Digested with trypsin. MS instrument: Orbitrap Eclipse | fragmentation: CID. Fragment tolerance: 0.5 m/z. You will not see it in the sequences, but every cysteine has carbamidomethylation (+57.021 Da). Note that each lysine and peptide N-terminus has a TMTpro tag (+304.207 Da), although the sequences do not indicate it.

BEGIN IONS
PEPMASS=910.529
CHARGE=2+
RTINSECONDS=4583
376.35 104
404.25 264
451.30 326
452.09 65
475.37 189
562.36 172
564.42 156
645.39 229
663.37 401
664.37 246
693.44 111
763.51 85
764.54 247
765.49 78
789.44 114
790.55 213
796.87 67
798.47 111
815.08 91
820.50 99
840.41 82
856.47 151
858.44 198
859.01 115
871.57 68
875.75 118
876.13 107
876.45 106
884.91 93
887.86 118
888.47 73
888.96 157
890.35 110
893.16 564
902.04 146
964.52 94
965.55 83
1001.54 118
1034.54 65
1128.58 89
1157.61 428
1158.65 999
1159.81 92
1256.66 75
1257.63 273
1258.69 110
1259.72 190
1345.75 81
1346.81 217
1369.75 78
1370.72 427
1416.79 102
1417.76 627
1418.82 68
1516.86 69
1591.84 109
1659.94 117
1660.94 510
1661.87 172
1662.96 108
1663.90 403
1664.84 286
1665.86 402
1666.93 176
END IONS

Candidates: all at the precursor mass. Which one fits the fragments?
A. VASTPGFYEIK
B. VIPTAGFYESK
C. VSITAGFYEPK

The answer is A, VASTPGFYEIK. Matched ions (b and y): 15 for A, 5 for B and 5 for C.

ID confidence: 99%
Explained peaks:
* 451.30 = y1
* 564.42 = y2
* 693.44 = y3
* 856.47 = y4
* 1157.61 = y7
* 1258.69 = y8
* 1345.75 = y9
* 1416.79 = y10
* 404.25 = b1
* 475.37 = b2
* 562.36 = b3
* 663.37 = b4
* 964.52 = b7
* 1256.66 = b9
* 1369.75 = b10
* 645.39 = b4-H2O
* 376.35 = a1
* 789.44 = a6